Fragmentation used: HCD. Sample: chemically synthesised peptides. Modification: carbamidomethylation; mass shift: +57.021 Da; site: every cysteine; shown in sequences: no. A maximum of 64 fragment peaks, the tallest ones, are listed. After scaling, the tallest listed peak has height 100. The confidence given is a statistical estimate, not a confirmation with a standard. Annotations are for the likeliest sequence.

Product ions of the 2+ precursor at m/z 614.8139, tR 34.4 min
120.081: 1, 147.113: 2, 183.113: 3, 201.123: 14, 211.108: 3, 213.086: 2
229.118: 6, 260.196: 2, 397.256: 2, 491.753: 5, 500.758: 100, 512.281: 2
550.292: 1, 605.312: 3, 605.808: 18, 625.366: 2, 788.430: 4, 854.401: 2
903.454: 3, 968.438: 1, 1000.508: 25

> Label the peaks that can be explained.
147.113: y1 +K
260.196: y2 +I
397.256: y3 +H
512.281: y4 +D
625.366: y5 +L
788.430: y6 +Y
903.454: y7 +D
1000.508: y8 +P
500.758: y8 2+
550.292: y9 2+ +V
229.118: b2 +EV
491.753: y8-H2O 2+
211.108: b2-H2O
201.123: a2
605.808: p-H2O 2+
213.086: int(PD)

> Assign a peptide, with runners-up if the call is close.
EVPDYLDHIK (confidence 99%)

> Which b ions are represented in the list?
b2.

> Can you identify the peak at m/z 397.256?
The signal at m/z 397.256 is annotated y3: the last 3 residues (HIK), charge 1+.

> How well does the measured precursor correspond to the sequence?
From the calculated m/z, 614.8141, an error of -0.2 ppm follows.